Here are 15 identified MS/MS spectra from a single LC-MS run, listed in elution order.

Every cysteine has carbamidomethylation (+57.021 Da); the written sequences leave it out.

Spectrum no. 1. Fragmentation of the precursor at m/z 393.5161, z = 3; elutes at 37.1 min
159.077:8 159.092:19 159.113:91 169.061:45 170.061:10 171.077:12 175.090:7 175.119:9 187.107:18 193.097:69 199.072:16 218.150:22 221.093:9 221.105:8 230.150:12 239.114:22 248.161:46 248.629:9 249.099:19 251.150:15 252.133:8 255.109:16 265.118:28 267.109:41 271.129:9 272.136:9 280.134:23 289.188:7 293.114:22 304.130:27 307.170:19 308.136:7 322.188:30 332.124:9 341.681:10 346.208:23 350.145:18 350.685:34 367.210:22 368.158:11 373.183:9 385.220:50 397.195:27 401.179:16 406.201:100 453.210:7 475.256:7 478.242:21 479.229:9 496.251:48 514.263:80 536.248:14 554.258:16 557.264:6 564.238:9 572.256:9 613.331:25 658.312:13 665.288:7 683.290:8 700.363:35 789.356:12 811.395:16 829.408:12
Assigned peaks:
248.161 → y2
385.220 → y3
514.263 → y4
613.331 → y5
307.170 → y5 2+
700.363 → y6
350.685 → y6 2+
829.408 → y7
230.150 → y2-H2O
367.210 → y3-H2O
496.251 → y4-H2O
248.629 → y4-H2O 2+
341.681 → y6-H2O 2+
811.395 → y7-H2O
406.201 → y7-H2O 2+
169.061 → b2-H2O
332.124 → b3-H2O
159.077 → a2
159.113 → internal SV-CO
187.107 → internal SV
193.097 → internal GY-CO
221.093 → internal GY
221.105 → internal HT-H2O
239.114 → internal HT
249.099 → internal EH-H2O
265.118 → internal YE-CO
267.109 → internal EH
293.114 → internal YE
350.145 → internal EHT-H2O
368.158 → internal EHT
453.210 → internal SVEH
Match: EGYESVEHTK
Probability correct: 0.99
PTMs: none
Calculated mass: 1177.5251 Da
Error: +1.1 ppm
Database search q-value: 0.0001
Protein: Sarcosine oxidase, alpha subunit family (SPO2345, Q5LQY7)
Protein positions: 544-553
Stretches of unproven order: E1-Y3, T9-K10

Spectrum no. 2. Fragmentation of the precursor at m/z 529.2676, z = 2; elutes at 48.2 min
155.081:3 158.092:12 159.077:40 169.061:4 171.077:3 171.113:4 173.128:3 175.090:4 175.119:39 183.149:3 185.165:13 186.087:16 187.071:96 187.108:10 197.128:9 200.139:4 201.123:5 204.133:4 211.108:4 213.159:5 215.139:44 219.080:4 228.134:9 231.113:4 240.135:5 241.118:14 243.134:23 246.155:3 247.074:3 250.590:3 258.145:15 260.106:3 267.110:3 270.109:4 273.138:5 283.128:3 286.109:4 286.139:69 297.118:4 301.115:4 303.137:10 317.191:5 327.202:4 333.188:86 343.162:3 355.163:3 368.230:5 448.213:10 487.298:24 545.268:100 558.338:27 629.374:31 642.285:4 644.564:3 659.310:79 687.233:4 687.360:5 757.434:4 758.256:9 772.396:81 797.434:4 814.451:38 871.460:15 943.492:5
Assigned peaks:
175.119 → y1
333.188 → y3
448.213 → y4
545.268 → y5
273.138 → y5 2+
659.310 → y6
772.396 → y7
871.460 → y8
187.071 → b2
286.139 → b3
158.092 → y1-NH3
642.285 → y6-NH3
169.061 → b2-H2O
159.077 → a2
258.145 → a3
171.113 → internal AV
185.165 → internal VL-CO
200.139 → internal LN-CO
213.159 → internal VL
228.134 → internal LN
270.109 → internal PDG
327.202 → internal VLN
Match: DAVLNPDGTR
Probability correct: 0.99
PTMs: none
Calculated mass: 1056.5200 Da
Error: +0.6 ppm
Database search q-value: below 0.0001
Protein: site-specific DNA-methyltransferase (adenine-specific) (SPO1926, Q5LS45)
Protein positions: 474-483
Stretches of unproven order: D1-A2, G8-T9
Further peaks fit a co-eluting peptide: LEGQAAGLAAR, 2+, precursor 528.79. Ions: b2 243.134, y2 246.155, y3 317.191, y5 487.298, y6 558.338, y7 629.374, y8 757.434, y9 814.451, y10 943.492

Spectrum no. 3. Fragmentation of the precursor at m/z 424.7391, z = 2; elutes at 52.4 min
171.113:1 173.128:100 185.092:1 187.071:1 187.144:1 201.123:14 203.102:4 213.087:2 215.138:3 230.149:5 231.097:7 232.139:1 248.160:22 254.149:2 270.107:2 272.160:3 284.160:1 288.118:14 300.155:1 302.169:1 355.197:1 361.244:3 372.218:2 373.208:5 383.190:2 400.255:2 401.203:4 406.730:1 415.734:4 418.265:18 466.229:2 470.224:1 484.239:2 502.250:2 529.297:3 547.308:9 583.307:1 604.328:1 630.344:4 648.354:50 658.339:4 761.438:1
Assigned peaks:
248.160 → y2
361.244 → y3
418.265 → y4
547.308 → y5
648.354 → y6
761.438 → y7
201.123 → b2
302.169 → b3
230.149 → y2-H2O
400.255 → y4-H2O
529.297 → y5-H2O
630.344 → y6-H2O
372.218 → y7-H2O 2+
284.160 → b3-H2O
470.224 → b5-H2O
583.307 → b6-H2O
173.128 → a2
415.734 → parent-H2O 2+
171.113 → internal GL
187.071 → internal EG
187.144 → internal LT-CO
203.102 → internal TE-CO
213.087 → internal TE-H2O
215.138 → internal LT
231.097 → internal TE
254.149 → internal GLT-H2O
270.107 → internal TEG-H2O
272.160 → internal GLT
288.118 → internal TEG
300.155 → internal EGL
401.203 → internal LTEG
Match: SLTEGLTK
Probability correct: 0.99
PTMs: none
Calculated mass: 847.4651 Da
Error: -1.7 ppm
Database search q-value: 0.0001
Protein: Large ribosomal subunit protein uL2 (rplB, Q5LW59)
Protein positions: 32-39
Stretches of unproven order: T7-K8

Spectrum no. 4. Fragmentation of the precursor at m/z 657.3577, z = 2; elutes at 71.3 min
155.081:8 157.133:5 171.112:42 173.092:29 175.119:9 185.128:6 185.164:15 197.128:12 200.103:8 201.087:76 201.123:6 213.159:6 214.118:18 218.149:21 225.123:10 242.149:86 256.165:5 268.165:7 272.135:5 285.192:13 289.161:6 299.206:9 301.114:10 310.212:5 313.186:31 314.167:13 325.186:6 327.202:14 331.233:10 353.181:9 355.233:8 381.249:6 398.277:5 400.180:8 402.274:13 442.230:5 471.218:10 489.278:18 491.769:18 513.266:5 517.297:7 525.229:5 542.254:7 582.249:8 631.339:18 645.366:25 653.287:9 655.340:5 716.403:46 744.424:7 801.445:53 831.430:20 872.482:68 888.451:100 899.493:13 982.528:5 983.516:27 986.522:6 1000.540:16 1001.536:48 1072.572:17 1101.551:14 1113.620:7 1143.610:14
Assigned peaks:
175.119 → y1
289.161 → y2
489.278 → y4
645.366 → y6
716.403 → y7
831.430 → y8
888.451 → y9
1001.536 → y10
1072.572 → y11
1143.610 → y12
171.112 → b2
242.149 → b3
313.186 → b4
272.135 → y2-NH3
983.516 → y10-H2O
285.192 → a4
157.133 → internal AL-CO
185.128 → internal AL
201.123 → internal SI
214.118 → internal AAA
256.165 → internal AAL
301.114 → internal GDAG
327.202 → internal AAAL
Match: VAAALGDAGVSINR
Probability correct: 0.90
PTMs: none
Calculated mass: 1312.7099 Da
Error: -6.9 ppm
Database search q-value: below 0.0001
Protein: Homoserine dehydrogenase (hom, Q5LSN3)
Protein positions: 365-378
Stretches of unproven order: V1-A2, G9-V10, S11-I12

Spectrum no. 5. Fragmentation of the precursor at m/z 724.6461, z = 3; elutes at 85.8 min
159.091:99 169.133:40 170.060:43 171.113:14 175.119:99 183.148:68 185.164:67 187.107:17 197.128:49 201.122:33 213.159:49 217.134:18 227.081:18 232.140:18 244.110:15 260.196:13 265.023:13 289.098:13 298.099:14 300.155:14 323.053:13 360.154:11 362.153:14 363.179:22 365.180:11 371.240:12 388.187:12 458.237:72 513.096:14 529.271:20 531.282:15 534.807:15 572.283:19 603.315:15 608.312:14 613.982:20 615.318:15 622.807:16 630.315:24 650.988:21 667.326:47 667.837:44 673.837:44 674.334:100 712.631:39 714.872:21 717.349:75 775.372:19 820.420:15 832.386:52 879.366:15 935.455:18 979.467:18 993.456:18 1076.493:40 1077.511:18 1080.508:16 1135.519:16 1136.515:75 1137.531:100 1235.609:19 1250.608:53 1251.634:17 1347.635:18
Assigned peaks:
458.237 → y4
529.271 → y5
630.315 → y6
717.349 → y7
832.386 → y8
979.467 → y9
1076.493 → y10
244.110 → b2
360.154 → internal PFD
159.091 → imm(W)
Match: WGYGYAHCTPFDSTAPARD
Probability correct: 0.90
PTMs: only the fixed ones
Calculated mass: 2170.9167 Da
Error: -0.1 ppm
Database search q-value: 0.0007
Protein: Phospholipase A2 (SPO0302, Q5LX96)
Protein positions: 174-192
Stretches of unproven order: W1-G2, Y3-T9, P16-D19

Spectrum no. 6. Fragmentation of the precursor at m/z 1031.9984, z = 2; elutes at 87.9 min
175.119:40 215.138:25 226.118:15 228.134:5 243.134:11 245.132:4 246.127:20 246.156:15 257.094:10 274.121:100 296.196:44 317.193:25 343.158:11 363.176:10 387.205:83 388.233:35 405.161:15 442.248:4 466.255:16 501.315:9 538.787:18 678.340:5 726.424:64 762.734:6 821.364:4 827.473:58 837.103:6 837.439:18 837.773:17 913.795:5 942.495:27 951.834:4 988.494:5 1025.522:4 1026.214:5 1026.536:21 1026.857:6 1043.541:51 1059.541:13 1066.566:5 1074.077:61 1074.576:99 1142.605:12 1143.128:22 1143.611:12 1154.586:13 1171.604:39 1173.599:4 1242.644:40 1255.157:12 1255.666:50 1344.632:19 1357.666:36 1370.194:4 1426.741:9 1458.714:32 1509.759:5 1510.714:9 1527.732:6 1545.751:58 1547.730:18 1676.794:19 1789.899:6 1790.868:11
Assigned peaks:
175.119 → y1
246.156 → y2
317.193 → y3
388.233 → y4
501.315 → y5
726.424 → y7
827.473 → y8
942.495 → y9
1043.541 → y10
1171.604 → y11
1242.644 → y12
1357.666 → y13
1458.714 → y14
1545.751 → y15
1676.794 → y16
274.121 → b2
387.205 → b3
1154.586 → y11-NH3
1527.732 → y15-H2O
246.127 → a2
226.118 → internal PQ
245.132 → internal LM
405.161 → internal CLM
Match: LCLMSTDAQTDTPQIAAAR
Probability correct: 0.99
PTMs: only the fixed ones
Calculated mass: 2061.9823 Da
Error: -0.0 ppm
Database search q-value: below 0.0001
Protein: Hydrolase, alpha/beta fold family (SPO1289, Q5LTX1)
Protein positions: 83-101
Stretches of unproven order: L1-C2, P13-Q14

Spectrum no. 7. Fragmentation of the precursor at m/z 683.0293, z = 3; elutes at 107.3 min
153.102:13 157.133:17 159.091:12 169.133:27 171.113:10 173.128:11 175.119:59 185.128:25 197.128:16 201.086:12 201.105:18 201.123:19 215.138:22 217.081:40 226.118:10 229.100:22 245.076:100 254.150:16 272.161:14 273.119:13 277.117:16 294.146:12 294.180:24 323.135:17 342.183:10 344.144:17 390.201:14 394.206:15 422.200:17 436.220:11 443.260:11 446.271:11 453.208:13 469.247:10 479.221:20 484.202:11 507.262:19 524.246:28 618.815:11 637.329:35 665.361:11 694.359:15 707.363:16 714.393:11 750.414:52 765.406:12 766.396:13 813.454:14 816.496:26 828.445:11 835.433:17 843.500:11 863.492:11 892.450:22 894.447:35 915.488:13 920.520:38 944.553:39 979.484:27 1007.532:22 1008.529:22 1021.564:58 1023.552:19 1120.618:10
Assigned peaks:
294.146 → y2
436.220 → y4
507.262 → y5
707.363 → y7
835.433 → y9
892.450 → y10
979.484 → y11
185.128 → b2
277.117 → y2-NH3
443.260 → y5-CH4SO
915.488 → y11-CH4SO
157.133 → a2
Match: LAAEEGILTGISGGASLAAAM[Oxidation]K
Probability correct: 0.90
PTMs: oxidation on M21
Calculated mass: 2046.0667 Da
Error: -0.3 ppm
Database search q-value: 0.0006
Protein: Cysteine synthase B (cysK, Q5LR83)
Protein positions: 282-303
Stretches of unproven order: L1-A2, A3-I11, G14-A15, S16-L17, M21-K22

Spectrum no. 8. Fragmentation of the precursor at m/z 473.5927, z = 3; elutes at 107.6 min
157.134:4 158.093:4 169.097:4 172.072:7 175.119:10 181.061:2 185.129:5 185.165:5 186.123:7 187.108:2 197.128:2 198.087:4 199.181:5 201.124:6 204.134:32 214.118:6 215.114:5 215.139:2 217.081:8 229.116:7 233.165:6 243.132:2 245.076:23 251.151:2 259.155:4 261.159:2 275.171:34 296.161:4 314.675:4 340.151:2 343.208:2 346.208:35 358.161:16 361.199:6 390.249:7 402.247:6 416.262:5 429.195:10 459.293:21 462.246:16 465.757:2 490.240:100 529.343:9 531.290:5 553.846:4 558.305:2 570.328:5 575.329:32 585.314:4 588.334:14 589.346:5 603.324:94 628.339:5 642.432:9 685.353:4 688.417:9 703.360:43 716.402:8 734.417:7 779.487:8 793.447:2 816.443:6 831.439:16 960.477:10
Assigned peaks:
204.134 → y2
275.171 → y3
346.208 → y4
459.293 → y5
588.334 → y6
703.360 → y7
816.443 → y8
558.305 → y11 2+
361.199 → b3
490.240 → b4
603.324 → b5
716.402 → b6
831.439 → b7
960.477 → b8
186.123 → y2-H2O
187.108 → y2-NH3
570.328 → y6-H2O
685.353 → y7-H2O
585.314 → b5-H2O
462.246 → a4
575.329 → a5
688.417 → a6
157.134 → internal LA-CO
185.129 → internal LA
201.124 → internal LD-CO
215.139 → internal EL-CO
217.081 → internal DE-CO
229.116 → internal LD
243.132 → internal EL
245.076 → internal DE
340.151 → internal LDE-H2O
358.161 → internal LDE
429.195 → internal DELA
Match: RFGELLDELAAGK
Probability correct: 0.99
PTMs: none
Calculated mass: 1417.7565 Da
Error: -0.2 ppm
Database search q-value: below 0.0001
Protein: NADH:ubiquinone oxidoreductase 41 kD complex I subunit (nuoE, Q5LPR9)
Protein positions: 161-173
Stretches of unproven order: R1-F2, G12-K13
Further peaks fit a co-eluting peptide: GGGAAAAALHLIALGR, 3+, precursor 473.61. Ions: b3 172.072, y1 175.119, y4 416.262, y5 529.343, y6 642.432, y7 779.487

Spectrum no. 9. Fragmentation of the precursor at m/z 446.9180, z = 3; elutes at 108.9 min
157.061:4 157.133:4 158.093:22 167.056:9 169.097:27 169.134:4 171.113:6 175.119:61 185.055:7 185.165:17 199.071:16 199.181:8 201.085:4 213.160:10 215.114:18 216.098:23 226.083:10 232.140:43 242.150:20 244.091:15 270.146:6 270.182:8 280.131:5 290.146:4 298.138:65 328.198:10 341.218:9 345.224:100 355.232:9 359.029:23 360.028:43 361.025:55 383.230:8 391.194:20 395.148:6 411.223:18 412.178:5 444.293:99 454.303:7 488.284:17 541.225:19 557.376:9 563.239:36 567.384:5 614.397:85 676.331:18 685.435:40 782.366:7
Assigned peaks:
175.119 → y1
232.140 → y2
345.224 → y3
444.293 → y4
557.376 → y5
614.397 → y6
685.435 → y7
244.091 → b2
412.178 → b4
541.225 → b5
782.366 → b8
158.093 → y1-NH3
215.114 → y2-NH3
328.198 → y3-NH3
226.083 → b2-H2O
216.098 → a2
169.097 → internal PA
171.113 → internal GL
185.165 → internal LV-CO
201.085 → internal AE
213.160 → internal LV
242.150 → internal IAG
270.182 → internal GLV
280.131 → internal EPA-H2O
298.138 → internal EPA
341.218 → internal AGLV
355.232 → internal IAGL
411.223 → internal PAEI
Match: NEPAEIAGLVLGR
Probability correct: 0.99
PTMs: none
Calculated mass: 1337.7303 Da
Error: +1.4 ppm
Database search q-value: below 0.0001
Protein: Polysaccharide biosynthesis/export protein (SPO1756, Q5LSL1)
Protein positions: 297-309
Stretches of unproven order: N1-E2, P3-A4

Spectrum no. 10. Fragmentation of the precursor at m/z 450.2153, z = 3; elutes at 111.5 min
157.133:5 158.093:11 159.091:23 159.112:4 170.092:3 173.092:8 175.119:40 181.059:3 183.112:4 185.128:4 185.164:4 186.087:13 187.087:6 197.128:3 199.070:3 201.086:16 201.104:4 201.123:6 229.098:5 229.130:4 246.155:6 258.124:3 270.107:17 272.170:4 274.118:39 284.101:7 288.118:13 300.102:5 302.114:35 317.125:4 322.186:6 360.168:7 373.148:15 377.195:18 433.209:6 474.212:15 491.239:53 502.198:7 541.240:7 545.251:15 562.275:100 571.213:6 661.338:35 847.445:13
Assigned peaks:
175.119 → y1
246.155 → y2
377.195 → y3
491.239 → y4
562.275 → y5
661.338 → y6
847.445 → y8
302.114 → b2
373.148 → b3
502.198 → b4
158.093 → y1-NH3
229.130 → y2-NH3
360.168 → y3-NH3
474.212 → y4-NH3
545.251 → y5-NH3
284.101 → b2-H2O
571.213 → b5-H2O
274.118 → a2
173.092 → internal AE-CO
186.087 → internal AN
201.086 → internal AE
258.124 → internal WA
270.107 → internal AES-H2O
288.118 → internal AES
317.125 → internal ANM
159.091 → imm(W)
Match: DWAESVVANMAR
Probability correct: 0.99
PTMs: none
Calculated mass: 1347.6241 Da
Error: -0.0 ppm
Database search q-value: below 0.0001
Protein: Ferric iron ABC transporter, periplasmic ferric iron-binding protein (SPO3287, Q5LNC5)
Protein positions: 193-204
Stretches of unproven order: D1-W2, S5-V6

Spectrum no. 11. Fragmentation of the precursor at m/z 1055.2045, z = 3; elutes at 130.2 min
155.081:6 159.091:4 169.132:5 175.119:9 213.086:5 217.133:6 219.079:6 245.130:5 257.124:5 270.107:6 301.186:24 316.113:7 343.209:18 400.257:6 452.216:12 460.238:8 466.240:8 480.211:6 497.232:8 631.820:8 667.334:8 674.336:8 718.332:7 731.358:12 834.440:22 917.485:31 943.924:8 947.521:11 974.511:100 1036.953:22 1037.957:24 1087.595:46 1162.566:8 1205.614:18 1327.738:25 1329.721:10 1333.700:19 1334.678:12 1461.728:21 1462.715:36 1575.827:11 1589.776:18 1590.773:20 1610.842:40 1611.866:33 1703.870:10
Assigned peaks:
301.186 → y3
400.257 → y4
917.485 → y8
974.511 → y9
1087.595 → y10
1589.776 → y15
466.240 → b4
834.440 → b8
947.521 → b9
1205.614 → b11
631.820 → b12 2+
667.334 → b13 2+
1461.728 → b14
155.081 → internal GP
217.133 → internal PF-CO
245.130 → internal PF
257.124 → internal GAQ
316.113 → internal EEG
674.336 → internal PFCIVG
1590.773 → y15 iso1
Match: SQIHPSAIIEEGAQIGADCVIGPFCIVGPK
Probability correct: 0.90
PTMs: only the fixed ones
Calculated mass: 3162.5842 Da
Error: +2.4 ppm
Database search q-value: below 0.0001
Protein: Acyl-[acyl-carrier-protein]--UDP-N-acetylglucosamine O-acyltransferase (lpxA, Q5LSU3)
Protein positions: 2-31
Stretches of unproven order: S1-H4, P5-I8, G16-V20, P23-I26, G28-K30

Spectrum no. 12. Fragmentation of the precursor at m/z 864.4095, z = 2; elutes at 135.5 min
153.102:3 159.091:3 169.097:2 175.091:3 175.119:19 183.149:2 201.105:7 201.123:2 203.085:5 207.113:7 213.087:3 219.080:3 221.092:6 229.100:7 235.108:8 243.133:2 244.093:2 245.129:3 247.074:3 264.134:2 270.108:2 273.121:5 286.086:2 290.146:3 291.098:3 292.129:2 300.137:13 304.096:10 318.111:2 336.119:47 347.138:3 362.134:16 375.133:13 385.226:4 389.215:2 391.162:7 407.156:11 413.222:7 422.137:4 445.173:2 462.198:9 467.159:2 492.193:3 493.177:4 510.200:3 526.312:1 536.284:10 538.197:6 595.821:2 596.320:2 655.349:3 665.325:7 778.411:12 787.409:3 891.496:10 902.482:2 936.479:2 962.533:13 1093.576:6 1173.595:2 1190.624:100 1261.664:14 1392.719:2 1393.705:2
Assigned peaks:
175.119 → y1
290.146 → y2
389.215 → y3
536.284 → y4
665.325 → y5
778.411 → y6
891.496 → y7
962.533 → y8
1093.576 → y9
1190.624 → y10
595.821 → y10 2+
1261.664 → y11
221.092 → b2
336.119 → b3
467.159 → b4
538.197 → b5
273.121 → y2-NH3
1173.595 → y10-NH3
203.085 → b2-H2O
318.111 → b3-H2O
510.200 → a5
169.097 → internal AP
201.105 → internal PM-CO
219.080 → internal DM-CO
229.100 → internal PM
243.133 → internal IE
247.074 → internal DM
300.137 → internal MAP
304.096 → internal GDM
375.133 → internal GDMA
413.222 → internal PMAI
655.349 → internal PMAIIE
596.320 → y10 2+ iso1
Match: YGDMAPMAIIEFVDR
Probability correct: 0.99
PTMs: none
Calculated mass: 1726.8059 Da
Error: -0.8 ppm
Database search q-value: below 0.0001
Protein: Large ribosomal subunit protein bL17 (rplQ, Q5LW31)
Protein positions: 104-118
Stretches of unproven order: Y1-G2

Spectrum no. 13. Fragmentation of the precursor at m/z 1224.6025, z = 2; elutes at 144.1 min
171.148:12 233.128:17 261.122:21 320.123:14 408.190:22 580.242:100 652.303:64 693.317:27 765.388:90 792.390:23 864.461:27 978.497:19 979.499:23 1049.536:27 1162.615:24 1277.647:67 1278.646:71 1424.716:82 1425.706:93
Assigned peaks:
652.303 → b7
765.388 → b8
864.461 → b9
978.497 → b10
1049.536 → b11
1162.615 → b12
1277.647 → b13
1424.716 → b14
233.128 → internal PY-CO
261.122 → internal PY
320.123 → internal FGD
408.190 → internal FPY
580.242 → internal PYFGD
979.499 → b10 iso1
1278.646 → b13 iso1
Match: SGVHAEAIVNALDFPYFGDLVVD
Probability correct: 0.90
PTMs: none
Calculated mass: 2447.2009 Da
Error: -4.3 ppm
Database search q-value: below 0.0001
Protein: Oligopeptide/dipeptide ABC transporter, periplasmic substrate-binding protein (SPO3774, Q5LLZ1)
Protein positions: 497-519
Stretches of unproven order: S1-A7, P15-D23

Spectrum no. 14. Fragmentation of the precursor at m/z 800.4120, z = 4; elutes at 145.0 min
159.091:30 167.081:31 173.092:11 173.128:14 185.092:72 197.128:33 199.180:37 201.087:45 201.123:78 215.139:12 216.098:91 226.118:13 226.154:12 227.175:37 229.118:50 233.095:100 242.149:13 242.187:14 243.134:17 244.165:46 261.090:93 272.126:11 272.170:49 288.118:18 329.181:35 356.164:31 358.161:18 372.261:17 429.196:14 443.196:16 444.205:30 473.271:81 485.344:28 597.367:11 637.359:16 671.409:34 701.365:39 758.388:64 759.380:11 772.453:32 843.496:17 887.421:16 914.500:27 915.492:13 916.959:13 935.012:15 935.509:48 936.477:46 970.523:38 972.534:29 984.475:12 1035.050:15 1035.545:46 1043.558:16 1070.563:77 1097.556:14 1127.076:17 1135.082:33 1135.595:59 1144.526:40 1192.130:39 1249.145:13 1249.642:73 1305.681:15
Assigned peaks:
244.165 → y2
372.261 → y3
485.344 → y4
671.409 → y6
772.453 → y7
843.496 → y8
972.534 → y9
1043.558 → y10
935.012 → y17 2+
970.523 → y18 2+
1035.050 → y19 2+
1070.563 → y20 2+
1135.082 → y21 2+
1249.145 → y23 2+
1305.681 → y24 2+
261.090 → b2
226.154 → y2-H2O
597.367 → y5-NH3
356.164 → b3-H2O
443.196 → b4-H2O
233.095 → a2
272.126 → internal AEA
288.118 → internal TGE
329.181 → internal LSQ
358.161 → internal DLE
429.196 → internal DLEA
444.205 → internal SQID
Match: EMLSQIDLEAEAEQLRADLAEATGELKPK
Probability correct: 0.99
PTMs: none
Calculated mass: 3197.6126 Da
Error: +2.0 ppm
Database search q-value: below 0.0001
Protein: DNA-directed RNA polymerase subunit beta' (rpoC, Q5LMQ6)
Protein positions: 190-218
Stretches of unproven order: E1-M2, L3-Q5, D7-L8, E13-L19, G24-E25, P28-K29

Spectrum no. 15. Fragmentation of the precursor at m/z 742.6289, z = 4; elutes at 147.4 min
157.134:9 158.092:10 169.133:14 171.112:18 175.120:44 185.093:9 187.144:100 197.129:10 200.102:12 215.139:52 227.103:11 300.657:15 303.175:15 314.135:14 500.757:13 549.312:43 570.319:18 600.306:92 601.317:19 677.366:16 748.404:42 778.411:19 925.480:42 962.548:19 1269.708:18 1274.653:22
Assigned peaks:
175.120 → y1
303.175 → y3
549.312 → y5
677.366 → y6
748.404 → y7
962.548 → y9
215.139 → b2
570.319 → b6
158.092 → y1-NH3
197.129 → b2-H2O
925.480 → b9-H2O
187.144 → a2
171.112 → internal GL
200.102 → internal AQ
314.135 → internal PDT
Match: TLVQGAIMEGLVMPDTYADTLAQFVGAR
Probability correct: 0.90
PTMs: none
Calculated mass: 2966.4882 Da
Error: -0.6 ppm
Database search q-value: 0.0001
Protein: PpiC domain-containing protein (SPO2145, Q5LRI3)
Protein positions: 158-185
Stretches of unproven order: T1-L2, V3-A6, I7-D19, T20-L21, F24-V25, G26-A27

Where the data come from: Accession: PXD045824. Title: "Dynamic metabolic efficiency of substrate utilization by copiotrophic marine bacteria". The study's record names Alteromonas macleodii and Ruegeria pomeroyi DSS-3. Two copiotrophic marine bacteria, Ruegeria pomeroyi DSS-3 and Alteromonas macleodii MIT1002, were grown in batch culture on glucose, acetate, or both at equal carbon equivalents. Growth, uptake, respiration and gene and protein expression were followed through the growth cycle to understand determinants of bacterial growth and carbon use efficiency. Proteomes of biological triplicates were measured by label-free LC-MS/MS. Digest: trypsin. For these measurements the instrument was Orbitrap Fusion.